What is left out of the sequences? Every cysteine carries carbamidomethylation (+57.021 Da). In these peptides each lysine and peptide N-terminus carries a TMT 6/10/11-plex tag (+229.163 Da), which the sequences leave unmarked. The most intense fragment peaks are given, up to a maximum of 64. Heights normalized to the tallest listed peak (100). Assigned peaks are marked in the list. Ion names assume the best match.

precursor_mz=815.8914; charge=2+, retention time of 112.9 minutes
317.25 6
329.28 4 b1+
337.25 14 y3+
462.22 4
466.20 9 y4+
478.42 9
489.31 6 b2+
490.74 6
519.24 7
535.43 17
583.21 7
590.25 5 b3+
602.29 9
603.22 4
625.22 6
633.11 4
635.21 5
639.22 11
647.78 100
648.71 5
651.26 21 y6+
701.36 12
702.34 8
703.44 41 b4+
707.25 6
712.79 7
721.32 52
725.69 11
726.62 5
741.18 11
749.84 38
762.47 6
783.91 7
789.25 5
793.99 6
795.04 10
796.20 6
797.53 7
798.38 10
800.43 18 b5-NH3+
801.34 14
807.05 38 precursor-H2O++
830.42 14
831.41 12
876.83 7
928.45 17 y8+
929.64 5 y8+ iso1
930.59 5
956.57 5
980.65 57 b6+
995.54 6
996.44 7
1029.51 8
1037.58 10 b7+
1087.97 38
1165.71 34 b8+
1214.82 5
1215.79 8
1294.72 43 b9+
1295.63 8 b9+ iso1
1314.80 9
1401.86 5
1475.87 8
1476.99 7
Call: VCTLNYGQEFGN
Estimated probability: 99%
Modifications: only the fixed ones | Elemental formula: C68[13C]4H108N17[15N]O23S | Mass error: +1.4 ppm | Matched intensity: 37% | Source protein: 60 ribosomal protein L14 (PAPYR_418, A0ABQ8UZG2) | Observed mass: 1629.768 Da | Cleavage: one end was not made by the enzyme | Order taken from the database: N5-Y6, F10-N12

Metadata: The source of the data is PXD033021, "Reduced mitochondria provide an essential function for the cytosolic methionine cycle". Taxon: Paratrimastix pyriformis. Sample details: material: cells; tmt channels: differential centrifugation subcellular fractions (LOPIT). The protease here was trypsin. The measurements used Orbitrap Fusion as the mass spectrometer and CID for fragmentation. Fragment tolerance: 0.5 m/z.